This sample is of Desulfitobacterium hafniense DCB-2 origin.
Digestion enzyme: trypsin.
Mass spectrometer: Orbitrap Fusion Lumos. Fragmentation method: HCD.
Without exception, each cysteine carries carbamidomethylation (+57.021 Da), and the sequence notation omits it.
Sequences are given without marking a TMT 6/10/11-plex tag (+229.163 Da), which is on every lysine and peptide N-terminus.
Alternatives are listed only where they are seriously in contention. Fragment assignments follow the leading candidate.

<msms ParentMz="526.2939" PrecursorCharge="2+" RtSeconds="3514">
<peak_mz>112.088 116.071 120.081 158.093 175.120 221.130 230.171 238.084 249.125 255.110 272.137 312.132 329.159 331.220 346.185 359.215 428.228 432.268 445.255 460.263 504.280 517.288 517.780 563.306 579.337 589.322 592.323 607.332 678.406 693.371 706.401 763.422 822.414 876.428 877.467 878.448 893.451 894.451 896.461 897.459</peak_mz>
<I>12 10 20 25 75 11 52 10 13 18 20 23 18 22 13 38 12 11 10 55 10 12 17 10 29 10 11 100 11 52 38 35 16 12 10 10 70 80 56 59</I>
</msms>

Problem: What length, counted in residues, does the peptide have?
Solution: Number of residues: 7.

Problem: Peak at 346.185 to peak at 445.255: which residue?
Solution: The difference is 99.070, which corresponds to valine (V), residue mass 99.068.

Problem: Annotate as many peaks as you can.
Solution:
175.120 → y1 +R
346.185 → y3 +GN
445.255 → y4 +V
592.323 → y5 +F
693.371 → y6 +T
359.215 → b1 +E
460.263 → b2 +T
607.332 → b3 +F
706.401 → b4 +V
763.422 → b5 +G
877.467 → b6 +N
158.093 → y1-NH3
272.137 → y2-NH3
329.159 → y3-NH3
428.228 → y4-NH3
589.322 → b3-H2O
331.220 → a1
432.268 → a2
579.337 → a3
678.406 → a4
517.288 → precursor-H2O++
517.780 → precursor-NH3++
221.130 → int TF-CO
249.125 → int TF
112.088 → imm. R-NH3
120.081 → imm. F
230.171 → intact tag

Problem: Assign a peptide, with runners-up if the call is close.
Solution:
  ETFVGNR (confidence 0.99)